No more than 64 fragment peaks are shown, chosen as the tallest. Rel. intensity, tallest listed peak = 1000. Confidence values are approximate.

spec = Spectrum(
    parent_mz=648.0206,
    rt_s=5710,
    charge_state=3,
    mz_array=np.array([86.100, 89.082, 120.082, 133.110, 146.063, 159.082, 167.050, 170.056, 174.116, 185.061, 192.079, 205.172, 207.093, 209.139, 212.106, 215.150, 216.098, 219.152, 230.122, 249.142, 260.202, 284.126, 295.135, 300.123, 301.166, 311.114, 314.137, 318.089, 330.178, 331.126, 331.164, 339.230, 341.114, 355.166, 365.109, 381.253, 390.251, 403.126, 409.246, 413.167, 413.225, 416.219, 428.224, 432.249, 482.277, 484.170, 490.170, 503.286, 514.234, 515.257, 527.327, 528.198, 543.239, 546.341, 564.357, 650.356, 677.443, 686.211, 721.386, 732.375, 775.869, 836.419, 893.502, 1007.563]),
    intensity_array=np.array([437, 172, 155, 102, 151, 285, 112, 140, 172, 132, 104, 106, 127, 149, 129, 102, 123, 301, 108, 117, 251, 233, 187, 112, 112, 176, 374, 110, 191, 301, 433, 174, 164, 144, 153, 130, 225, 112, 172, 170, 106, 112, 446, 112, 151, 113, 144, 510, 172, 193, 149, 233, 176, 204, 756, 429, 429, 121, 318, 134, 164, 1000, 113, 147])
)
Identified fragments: y(2) +LK 260.202 | y(4) +GD 432.249 | y(5) +A 503.286 | y(6) +F 650.356 | y(7) +A 721.386 | y(8) +D 836.419 | b(5) 564.357 | b(6) +I 677.443 | b(6)++ 339.230 | b(8) +TD 893.502 | b(9) +N 1007.563 | b(5)-H2O 546.341 | a(2) 209.139 | TDN internal 331.126 | L/I immonium 86.100 | F immonium 120.082
Possible identities:
1. VHTLIITDNVDAFAGDLK, confident
Molecular formula: C87H140N22O28
Precursor mass error: +9.9 ppm
Explained intensity: 40%
Precursor neutral mass: 1941.040 Da

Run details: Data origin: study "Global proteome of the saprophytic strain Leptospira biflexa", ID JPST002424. Sample conditions: organism: Leptospira biflexa; strain: serovar Patoc strain Patoc 1 (Paris); fraction: gel section 11. Digestion: trypsin. The mass spectrometer used for acquisition was Q Exactive.